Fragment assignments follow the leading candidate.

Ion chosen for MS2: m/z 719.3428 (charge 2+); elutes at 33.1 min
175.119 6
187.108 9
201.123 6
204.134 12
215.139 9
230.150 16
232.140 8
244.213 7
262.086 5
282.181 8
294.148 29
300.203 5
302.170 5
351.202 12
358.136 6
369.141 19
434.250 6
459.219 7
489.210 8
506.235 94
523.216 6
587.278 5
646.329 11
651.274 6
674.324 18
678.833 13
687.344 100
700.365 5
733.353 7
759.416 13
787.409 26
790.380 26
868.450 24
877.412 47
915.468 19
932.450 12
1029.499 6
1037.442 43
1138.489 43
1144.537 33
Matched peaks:
mz,ion
294.148,y2 +M(ox)K
523.216,y4 +ND
651.274,y5 +Q
932.450,y8 +PAI
506.235,b4
674.324,b6 +PA
787.409,b7 +I
915.468,b8 +Q
1144.537,b10 +ND
230.150,y2-CH4SO
459.219,y4-CH4SO
587.278,y5-CH4SO
700.365,y6-CH4SO
868.450,y8-CH4SO
489.210,b4-NH3
646.329,a6
759.416,a7
687.344,p-CH4SO^2
282.181,internal PAI
358.136,internal QND
Proposed peptide: RFSDPAIQNDM(ox)K (prob. 0.99)
Modifications: oxidation on M11
Chemical formula: C60H96N18O21S
Precursor error: -0.5 ppm
Explained intensity: 60%
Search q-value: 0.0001
Species: Entamoeba histolytica
Observed mass: 1436.671 Da

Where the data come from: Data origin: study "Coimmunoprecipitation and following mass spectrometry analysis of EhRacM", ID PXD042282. Sample species: Entamoeba histolytica HM-1:IMSS. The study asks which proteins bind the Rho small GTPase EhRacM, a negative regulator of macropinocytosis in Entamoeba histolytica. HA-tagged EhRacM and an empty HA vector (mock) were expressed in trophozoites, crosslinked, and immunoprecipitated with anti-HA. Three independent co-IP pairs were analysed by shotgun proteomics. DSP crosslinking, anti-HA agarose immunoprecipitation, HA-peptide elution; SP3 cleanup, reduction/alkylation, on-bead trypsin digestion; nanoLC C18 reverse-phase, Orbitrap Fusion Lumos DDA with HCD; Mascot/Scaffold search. The sample: strain: HM-1:IMSS; material: trophozoites; genotype: empty vector (pEhEx-HA mock); treatment: DSP crosslinking; medium: BIS medium; extract: anti-HA co-immunoprecipitation eluate. Protease for the digest: trypsin. For these measurements the instrument was Orbitrap Fusion Lumos.